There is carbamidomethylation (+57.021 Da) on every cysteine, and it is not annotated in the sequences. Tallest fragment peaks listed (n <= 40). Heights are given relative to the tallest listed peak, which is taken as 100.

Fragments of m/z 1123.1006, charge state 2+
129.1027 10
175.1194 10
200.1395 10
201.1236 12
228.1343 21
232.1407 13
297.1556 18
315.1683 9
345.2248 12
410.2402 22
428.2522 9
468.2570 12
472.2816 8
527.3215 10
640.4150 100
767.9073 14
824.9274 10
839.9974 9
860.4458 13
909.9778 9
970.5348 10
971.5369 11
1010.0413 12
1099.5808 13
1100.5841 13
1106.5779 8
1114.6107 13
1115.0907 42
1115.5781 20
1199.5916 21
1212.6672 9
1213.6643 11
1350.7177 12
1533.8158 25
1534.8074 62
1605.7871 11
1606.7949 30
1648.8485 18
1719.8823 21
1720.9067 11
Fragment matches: 175.1194 y1, 200.1395 a2, 201.1236 internal-LS, 228.1343 b2, 232.1407 y2, 297.1556 b3-H2O, 315.1683 b3, 345.2248 y3, 410.2402 b4-H2O, 428.2522 b4, 527.3215 b5, 640.4150 y6, 970.5348 y9, 971.5369 y9 isotope, 1099.5808 y10, 1100.5841 y10 isotope, 1212.6672 y11, 1213.6643 y11 isotope, 1533.8158 y14, 1605.7871 b15
Top candidate: NLSLVANPSHLESQDPVVLGR
How sure: 0.99
Alternative assignments: nothing close
Elemental formula: C97H161N29O32; Theoretical neutral mass: 2244.1862 Da; Explained intensity: 49%; Bonds covered: 12 of 20; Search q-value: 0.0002; Organism: Saccharomyces cerevisiae; Neutral mass: 2244.187 Da; Residues the ladder does not order: N1-L2, A6-N7, P8-H10, S13-D15, P16-V18

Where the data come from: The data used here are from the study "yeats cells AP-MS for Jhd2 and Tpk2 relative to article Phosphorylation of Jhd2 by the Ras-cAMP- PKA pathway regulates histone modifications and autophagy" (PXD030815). This one is from Saccharomyces cerevisiae. Experimental condition: material: affinity-purified protein complexes from cell lysate; medium: YPD rich medium; time: grown to OD600 1.0; extract: anti-FLAG or IgG bead affinity purification, on-bead trypsin digest. Proteins were subjected to digestion with trypsin. Measured on Q Exactive HF (HCD).